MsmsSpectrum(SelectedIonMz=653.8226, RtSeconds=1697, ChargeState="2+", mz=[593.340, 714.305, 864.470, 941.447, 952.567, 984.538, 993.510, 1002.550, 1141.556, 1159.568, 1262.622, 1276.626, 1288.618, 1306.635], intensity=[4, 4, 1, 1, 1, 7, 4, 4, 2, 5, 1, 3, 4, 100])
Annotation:
593.340 → y5
714.305 → b6
864.470 → y7
941.447 → b8
993.510 → y8
1141.556 → b10
1306.635 → parent
Peptide call: SPEERDARTVF (90%)
Precursor mass error: -0.5 ppm
Bond coverage: 5 of 10
Source protein: Probable RNA-binding protein 23 (RBM23, Q86U06)
Position in protein: 159-169
Taxon: Homo sapiens
Observed mass: 1305.631 Da
Residues the ladder does not order: S1-E3, R5-D6, A7-R8, T9-V10

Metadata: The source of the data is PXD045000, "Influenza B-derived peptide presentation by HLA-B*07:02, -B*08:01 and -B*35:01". This one is from Homo sapiens. Recorded for this sample: strain: C1R.B*07:02; material: B-lymphoblastoid cells; genotype: transfected with HLA-B*07:02; treatment: uninfected; extract: HLA class I peptides immunopurified with W6/32 antibody; fraction: pool 3. The peptides under study were measured in the absence of a protease digestion step. Spectra were acquired on Q Exactive.